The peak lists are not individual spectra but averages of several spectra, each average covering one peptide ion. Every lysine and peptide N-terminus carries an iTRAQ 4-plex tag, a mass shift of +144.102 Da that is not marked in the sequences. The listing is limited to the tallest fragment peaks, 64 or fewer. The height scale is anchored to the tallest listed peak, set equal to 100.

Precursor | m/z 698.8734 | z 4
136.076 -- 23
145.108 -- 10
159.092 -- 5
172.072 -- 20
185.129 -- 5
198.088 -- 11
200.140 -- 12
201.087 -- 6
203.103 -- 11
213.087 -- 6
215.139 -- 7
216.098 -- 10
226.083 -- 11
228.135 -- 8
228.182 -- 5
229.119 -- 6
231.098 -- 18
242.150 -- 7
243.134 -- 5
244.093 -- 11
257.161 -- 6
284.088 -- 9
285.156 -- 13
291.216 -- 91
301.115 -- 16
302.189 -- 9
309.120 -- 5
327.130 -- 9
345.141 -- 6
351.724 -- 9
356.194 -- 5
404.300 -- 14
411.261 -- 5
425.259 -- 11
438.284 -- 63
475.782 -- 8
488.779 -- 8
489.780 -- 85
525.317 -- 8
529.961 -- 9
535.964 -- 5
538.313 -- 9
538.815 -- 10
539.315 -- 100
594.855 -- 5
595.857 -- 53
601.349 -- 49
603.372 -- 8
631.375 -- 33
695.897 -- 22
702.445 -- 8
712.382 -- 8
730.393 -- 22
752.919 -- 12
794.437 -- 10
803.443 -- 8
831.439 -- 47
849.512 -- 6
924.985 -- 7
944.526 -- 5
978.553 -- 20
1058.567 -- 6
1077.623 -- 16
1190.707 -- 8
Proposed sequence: GKEVFEVLAENTENITEYFK 99%
Molecular formula: C119[13C]9H198N27[15N]3O39 | Matched intensity: 83% | Bonds covered: 17 of 19
Matched peaks: 291.216 -> y1 | 438.284 -> y2 | 601.349 -> y3 | 730.393 -> y4 | 831.439 -> y5 | 944.526 -> y6 | 1058.567 -> y7 | 603.372 -> b3 | 302.189 -> b3++ | 702.445 -> b4 | 351.724 -> b4++ | 849.512 -> b5 | 425.259 -> b5++ | 978.553 -> b6 | 489.780 -> b6++ | 1077.623 -> b7 | 539.315 -> b7++ | 1190.707 -> b8 | 595.857 -> b8++ | 631.375 -> b9++ | 695.897 -> b10++ | 752.919 -> b11++ | 803.443 -> b12++ | 924.985 -> b14++ | 712.382 -> y4-H2O | 794.437 -> b12-H2O++ | 185.129 -> internal LA | 198.088 -> internal NT-H2O | 200.140 -> internal NI-CO | 201.087 -> internal AE | 203.103 -> internal TE-CO | 213.087 -> internal TE-H2O | 215.139 -> internal IT | 216.098 -> internal NT | 226.083 -> internal EN-H2O | 228.135 -> internal NI | 229.119 -> internal EV | 231.098 -> internal TE | 244.093 -> internal EN | 327.130 -> internal ENT-H2O | 345.141 -> internal ENT | 136.076 -> imm Y | 145.108 -> tag ion

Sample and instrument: The biological source of the sample is Plasmodium falciparum. Fragmentation = HCD.